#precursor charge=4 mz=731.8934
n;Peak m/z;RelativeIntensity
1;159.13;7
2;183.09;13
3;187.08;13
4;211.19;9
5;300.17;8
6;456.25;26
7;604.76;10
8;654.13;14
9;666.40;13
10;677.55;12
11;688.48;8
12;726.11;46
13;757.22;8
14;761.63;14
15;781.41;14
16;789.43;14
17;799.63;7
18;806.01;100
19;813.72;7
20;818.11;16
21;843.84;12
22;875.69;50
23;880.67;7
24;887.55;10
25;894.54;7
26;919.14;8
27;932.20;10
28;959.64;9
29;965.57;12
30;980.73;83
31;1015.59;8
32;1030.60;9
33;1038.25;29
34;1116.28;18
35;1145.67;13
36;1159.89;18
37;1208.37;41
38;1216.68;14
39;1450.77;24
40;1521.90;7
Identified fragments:
y24^3	806.01
y19^2	980.73
y17^2	875.69
y14^2	726.11
y24^2	1208.37
y20^2	1038.25
y14	1450.77
y22^2	1116.28
y23^2	1159.89
y16^2	818.11
y19^3	654.13
y7	789.43
y15^2	761.63
y12	1216.68
y11	1145.67
b2	187.08
a7	666.40
y25^3	843.84
y13^2	677.55
b10	965.57
y18^2	932.20
y9	959.64
y10	1030.60
b3	300.17
y6	688.48
y15	1521.90
Top candidate: SVIPLPSGVDPIDIAPHADAGITAYHAVK
Reliability: almost certain
Calculated monoisotopic mass: 2923.5444 Da | Mass error: +0.0 ppm | Explained intensity: 81% | Bonds covered: 20 of 28 | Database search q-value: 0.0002 | Measured neutral mass: 2923.544 Da

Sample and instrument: Recorded for this sample: run type: fraction series; organism: Candidatus Nanohaloarchaeum antarcticus with Halorubrum lacusprofundi (enrichment co-culture); material: cells (whole cell protein extract); extract: SDS-PAGE gel slice, in-gel trypsin digest; fraction: gel slice below 52 kDa. Digestion enzyme: trypsin. The mass spectrometer used for acquisition was Orbitrap Fusion Lumos. Fragment m/z values are accurate only to about 0.5.